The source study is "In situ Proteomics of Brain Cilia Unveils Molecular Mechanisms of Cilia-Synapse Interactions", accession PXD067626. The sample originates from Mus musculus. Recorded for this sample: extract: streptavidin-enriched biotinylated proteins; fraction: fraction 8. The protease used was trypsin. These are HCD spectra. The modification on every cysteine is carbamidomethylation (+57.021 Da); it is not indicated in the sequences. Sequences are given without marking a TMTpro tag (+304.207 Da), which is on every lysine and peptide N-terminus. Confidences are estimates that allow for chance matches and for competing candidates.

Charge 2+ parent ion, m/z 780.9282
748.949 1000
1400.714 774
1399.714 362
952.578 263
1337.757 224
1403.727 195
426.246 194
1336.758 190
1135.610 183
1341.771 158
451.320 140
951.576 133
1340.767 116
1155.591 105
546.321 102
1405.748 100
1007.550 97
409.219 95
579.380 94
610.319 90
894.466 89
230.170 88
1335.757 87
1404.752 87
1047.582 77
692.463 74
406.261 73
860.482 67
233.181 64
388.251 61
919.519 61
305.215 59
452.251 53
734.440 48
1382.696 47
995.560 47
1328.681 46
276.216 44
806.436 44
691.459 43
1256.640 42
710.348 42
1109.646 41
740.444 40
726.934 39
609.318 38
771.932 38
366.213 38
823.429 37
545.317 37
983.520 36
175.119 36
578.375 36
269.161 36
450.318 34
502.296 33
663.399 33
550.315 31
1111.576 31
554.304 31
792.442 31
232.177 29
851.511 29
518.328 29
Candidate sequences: {"TCGSLALQPPGR": "firm"}
Chemical formula: C60[13C]7H114N18[15N]2O20S
Calculated mass: 1559.8415 Da
Mass error: +0.3 ppm
Matched intensity: 17%
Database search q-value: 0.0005
Residues whose order the peaks leave open: G3-S4, P9-G11
Assignments:
175.119	y1
305.215	tag ion
406.261	b1
409.219	y4-NH3
426.246	y4
554.304	y5
710.348	b4
823.429	b5
851.511	y8
894.466	b6
995.560	y10
1007.550	b7
1135.610	b8
1155.591	y11